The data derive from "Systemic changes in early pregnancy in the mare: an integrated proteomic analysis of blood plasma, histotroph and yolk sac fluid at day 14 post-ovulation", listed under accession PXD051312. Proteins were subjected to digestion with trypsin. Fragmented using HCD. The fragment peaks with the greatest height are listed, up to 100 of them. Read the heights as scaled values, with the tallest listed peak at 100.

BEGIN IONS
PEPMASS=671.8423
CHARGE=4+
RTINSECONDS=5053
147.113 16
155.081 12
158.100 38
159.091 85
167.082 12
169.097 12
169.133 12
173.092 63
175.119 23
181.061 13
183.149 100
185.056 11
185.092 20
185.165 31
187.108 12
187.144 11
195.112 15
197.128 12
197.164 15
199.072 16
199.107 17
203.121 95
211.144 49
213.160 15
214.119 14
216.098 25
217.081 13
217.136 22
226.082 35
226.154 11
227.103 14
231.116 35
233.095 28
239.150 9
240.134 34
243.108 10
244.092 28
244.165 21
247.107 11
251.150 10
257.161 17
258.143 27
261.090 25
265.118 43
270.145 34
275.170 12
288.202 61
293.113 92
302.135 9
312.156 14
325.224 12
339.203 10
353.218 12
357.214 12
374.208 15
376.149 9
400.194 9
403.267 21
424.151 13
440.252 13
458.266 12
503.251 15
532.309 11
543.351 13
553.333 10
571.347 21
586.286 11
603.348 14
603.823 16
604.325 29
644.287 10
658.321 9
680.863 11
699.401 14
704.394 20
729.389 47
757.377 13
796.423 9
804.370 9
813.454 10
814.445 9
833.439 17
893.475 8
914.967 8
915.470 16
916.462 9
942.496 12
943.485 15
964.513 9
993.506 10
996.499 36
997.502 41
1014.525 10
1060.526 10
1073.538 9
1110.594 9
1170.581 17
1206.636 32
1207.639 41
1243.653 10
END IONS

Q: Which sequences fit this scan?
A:
#1 KLDTLQNEYEMLPIYETAEKQK (99%)

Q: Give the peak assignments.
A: y1 +K (147.11), y2 +Q (275.17), y3 +K (403.27), y4 +E (532.31), y5 +A (603.35), y6 +T (704.39), y7 +E (833.44), y8 +Y (996.50), y10 +PI (1206.64), y10^2 (603.82), b3 +KLD (357.21), b4 +T (458.27), b5 +L (571.35), b6 +Q (699.40), b7 +N (813.45), b8 +E (942.50), y2-H2O (257.16), y2-NH3 (258.14), b3-H2O (339.20), b4-H2O (440.25), b5-H2O (553.33), b7-NH3 (796.42), a5 (543.35), y8 iso1 (997.50), y10 iso1 (1207.64)

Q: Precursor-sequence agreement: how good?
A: The theoretical value, m/z 671.8426, yields a relative error of -0.5 ppm.

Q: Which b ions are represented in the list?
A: b3, b4, b5, b6, b7 and b8.

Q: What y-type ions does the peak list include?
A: y1, y2, y3, y4, y5, y6, y7, y8 and y10.

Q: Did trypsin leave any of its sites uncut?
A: Total missed: 2 (after K1 and K20).